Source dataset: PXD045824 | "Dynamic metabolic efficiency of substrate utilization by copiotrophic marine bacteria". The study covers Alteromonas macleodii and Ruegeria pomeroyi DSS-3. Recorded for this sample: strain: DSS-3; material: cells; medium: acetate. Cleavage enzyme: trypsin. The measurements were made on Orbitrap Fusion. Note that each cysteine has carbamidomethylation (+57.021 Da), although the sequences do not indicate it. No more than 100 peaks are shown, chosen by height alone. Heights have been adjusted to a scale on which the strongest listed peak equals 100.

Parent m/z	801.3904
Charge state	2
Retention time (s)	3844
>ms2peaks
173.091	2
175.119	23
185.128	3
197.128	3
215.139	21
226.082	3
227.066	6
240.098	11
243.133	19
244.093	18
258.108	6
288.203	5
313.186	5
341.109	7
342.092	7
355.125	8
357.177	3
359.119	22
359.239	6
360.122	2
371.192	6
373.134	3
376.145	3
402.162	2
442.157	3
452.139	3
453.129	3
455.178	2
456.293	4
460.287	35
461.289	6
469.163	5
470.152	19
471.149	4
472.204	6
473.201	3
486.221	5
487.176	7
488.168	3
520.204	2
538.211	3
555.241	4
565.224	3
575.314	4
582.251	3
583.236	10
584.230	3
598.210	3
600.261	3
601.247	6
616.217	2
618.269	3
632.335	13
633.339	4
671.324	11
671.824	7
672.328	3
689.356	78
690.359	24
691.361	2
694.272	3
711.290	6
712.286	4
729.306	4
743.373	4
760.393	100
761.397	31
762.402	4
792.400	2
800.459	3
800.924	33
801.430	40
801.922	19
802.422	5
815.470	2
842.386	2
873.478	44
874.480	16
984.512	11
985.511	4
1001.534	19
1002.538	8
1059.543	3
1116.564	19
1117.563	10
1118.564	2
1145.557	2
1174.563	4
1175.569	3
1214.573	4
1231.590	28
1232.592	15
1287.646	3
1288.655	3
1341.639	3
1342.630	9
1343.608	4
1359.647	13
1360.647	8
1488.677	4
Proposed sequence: IEQDDQLAGGDTALR
Reliability: 99%
Chemical formula: C65H108N20O27; Matched intensity: 75%; Bond coverage: 14 of 14; From protein: Lipoprotein (SPO2935, Q5LPB2); Residues: 84-98; Observed mass: 1600.766 Da
Peak identities: y1 175.119; y2 288.203; y3 359.239; y4 460.287; y5 575.314; y6 632.335; y7 689.356; y8 760.393; y9 873.478; y10 1001.534; y11 1116.564; y12 1231.590; y13 1359.647; y14 1488.677; b2 243.133; b3 371.192; b4 486.221; b5 601.247; b6 729.306; b7 842.386; y8-17 743.373; y10-17 984.512; y12-17 1214.573; y13-18 1341.639; y13-17 1342.630; y13-18^2+ 671.324; b5-18 583.236; b6-18 711.290; a2 215.139; internal-TA 173.091; internal-EQ-18 240.098; internal-QD 244.093; internal-EQ 258.108; internal-EQD-18 355.125; internal-DQL 357.177; internal-QDD 359.119; internal-EQD 373.134; internal-DDQL 472.204; internal-QDDQ 487.176; internal-QDD 13C 360.122; y4 13C 461.289; y6 13C 633.339; y13-18^2+ 13C 671.824; y13-18^2+ 13C2 672.328; y7 13C 690.359; y7 13C2 691.361; y8 13C 761.397; y8 13C2 762.402; y9 13C 874.480; y10-17 13C 985.511; y10 13C 1002.538; y11 13C 1117.563; y11 13C2 1118.564; y12 13C 1232.592; y13 13C 1360.647
Likely also present: IAQIDDEGNEVLKR/2 at m/z 800.42, with b2 185.128; b3 313.186; y7 815.470; y9 1059.543; y10 1174.563; y11 1287.646